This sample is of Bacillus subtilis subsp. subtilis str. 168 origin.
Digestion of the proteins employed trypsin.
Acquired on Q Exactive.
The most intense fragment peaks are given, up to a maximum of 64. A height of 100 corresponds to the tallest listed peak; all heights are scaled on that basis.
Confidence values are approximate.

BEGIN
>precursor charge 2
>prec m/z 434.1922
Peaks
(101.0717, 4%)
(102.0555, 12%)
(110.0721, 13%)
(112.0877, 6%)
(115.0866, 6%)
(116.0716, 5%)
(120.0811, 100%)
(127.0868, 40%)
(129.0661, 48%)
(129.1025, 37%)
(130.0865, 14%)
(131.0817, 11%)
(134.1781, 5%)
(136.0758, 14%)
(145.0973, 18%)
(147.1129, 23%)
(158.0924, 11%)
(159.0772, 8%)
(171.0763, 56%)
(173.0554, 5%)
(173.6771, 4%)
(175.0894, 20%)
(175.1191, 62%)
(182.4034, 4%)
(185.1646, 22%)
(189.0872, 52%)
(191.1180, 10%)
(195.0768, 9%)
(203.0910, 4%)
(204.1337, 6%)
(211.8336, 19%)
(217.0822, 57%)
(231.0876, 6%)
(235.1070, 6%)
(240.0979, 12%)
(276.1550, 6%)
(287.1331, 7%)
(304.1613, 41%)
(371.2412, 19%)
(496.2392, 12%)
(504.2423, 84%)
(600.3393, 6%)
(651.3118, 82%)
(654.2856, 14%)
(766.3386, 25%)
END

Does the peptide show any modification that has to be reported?
Yes. Reportable: oxidation on M4.

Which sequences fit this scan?
TDDM[Oxidation]LEK
Chance of being right: 85%
Other possibilities: TDFAEER (prob. 10%)
More than one peptide fits the precursor and some of the fragments.

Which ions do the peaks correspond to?
102.0555 (E immonium) | 129.1025 (y1-H2O) | 130.0865 (y1-NH3) | 147.1129 (y1) | 189.0872 (a2) | 217.0822 (b2) | 276.1550 (y2) | 651.3118 (y5) | 766.3386 (y6)

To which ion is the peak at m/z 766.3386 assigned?
The ion y6 gives the peak at m/z 766.3386; it corresponds to the last 6 residues (DDMLEK), charge 1+.

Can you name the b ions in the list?
b2.

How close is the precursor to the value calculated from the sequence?
The computed m/z is 434.1919; the error is therefore +0.8 ppm.

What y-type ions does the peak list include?
y1, y2, y5 and y6.